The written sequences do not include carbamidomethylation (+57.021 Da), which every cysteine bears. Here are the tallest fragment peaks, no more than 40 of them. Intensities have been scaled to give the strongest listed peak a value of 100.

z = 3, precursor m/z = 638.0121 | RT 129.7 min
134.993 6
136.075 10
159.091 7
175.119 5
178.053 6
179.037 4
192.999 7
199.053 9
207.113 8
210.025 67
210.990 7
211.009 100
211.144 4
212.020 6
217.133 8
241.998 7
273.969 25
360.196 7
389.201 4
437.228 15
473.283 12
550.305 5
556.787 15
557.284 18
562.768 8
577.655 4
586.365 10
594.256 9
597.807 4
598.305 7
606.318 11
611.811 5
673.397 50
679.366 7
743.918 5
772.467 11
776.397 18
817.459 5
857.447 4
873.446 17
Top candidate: (-17.03)-QAPFKRENWVSLIQGR, 90%
Modified residues: cyclisation to pyroglutamate on the N-terminus
Precursor error: +1.5 ppm
Matched intensity: 20%
Bond coverage: 7 of 15
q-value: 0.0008
Precursor neutral mass: 1911.014 Da
Order not fixed by the main ion series: Q1-K5, R6-W9, Q14-G15
Peak annotations:
m/z 159.091: immonium W
m/z 175.119: y(1)
m/z 360.196: y(3)
m/z 473.283: y(4)
m/z 586.365: y(5)
m/z 673.397: y(6)
m/z 679.366: y(11)(2+)
m/z 772.467: y(7)

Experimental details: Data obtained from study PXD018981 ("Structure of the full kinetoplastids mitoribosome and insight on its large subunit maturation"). Organisms in this study: Leishmania tarentolae and Trypanosoma cruzi cruzi. Digestion enzyme: trypsin. The peptides were measured on Q Exactive.